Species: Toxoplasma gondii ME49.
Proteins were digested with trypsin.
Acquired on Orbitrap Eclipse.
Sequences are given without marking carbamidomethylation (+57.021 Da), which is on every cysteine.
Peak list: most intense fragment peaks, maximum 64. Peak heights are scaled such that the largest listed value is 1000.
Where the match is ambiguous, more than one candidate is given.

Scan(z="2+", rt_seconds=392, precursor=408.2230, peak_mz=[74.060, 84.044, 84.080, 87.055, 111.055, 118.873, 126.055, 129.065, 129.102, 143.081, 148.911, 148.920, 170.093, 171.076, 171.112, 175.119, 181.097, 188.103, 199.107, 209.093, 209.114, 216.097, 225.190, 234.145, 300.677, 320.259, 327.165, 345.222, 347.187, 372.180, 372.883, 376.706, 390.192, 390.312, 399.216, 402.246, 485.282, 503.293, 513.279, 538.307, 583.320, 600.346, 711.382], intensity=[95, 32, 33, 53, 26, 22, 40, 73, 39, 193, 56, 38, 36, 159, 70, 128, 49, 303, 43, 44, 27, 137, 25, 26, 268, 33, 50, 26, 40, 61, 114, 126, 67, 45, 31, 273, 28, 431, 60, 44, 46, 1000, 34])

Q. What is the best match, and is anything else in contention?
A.
1. NTPTGAVR 0.99

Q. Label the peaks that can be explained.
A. 175.119 [y1] | 345.222 [y3] | 402.246 [y4] | 503.293 [y5] | 600.346 [y6] | 300.677 [y6++] | 216.097 [b2] | 485.282 [y5-H2O] | 583.320 [y6-NH3] | 87.055 [a1] | 188.103 [a2] | 399.216 [precursor-H2O++] | 129.065 [internal GA] | 171.112 [internal AV] | 181.097 [internal TP-H2O] | 199.107 [internal TP] | 327.165 [internal PTGA] | 74.060 [T immonium]

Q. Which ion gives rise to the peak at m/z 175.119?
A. The ion y1 accounts for m/z 175.119: the last residue (R), charge 1+.

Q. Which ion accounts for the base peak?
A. The peak at m/z 600.346 comes from y6, that is, the last 6 residues (PTGAVR), charge 1+.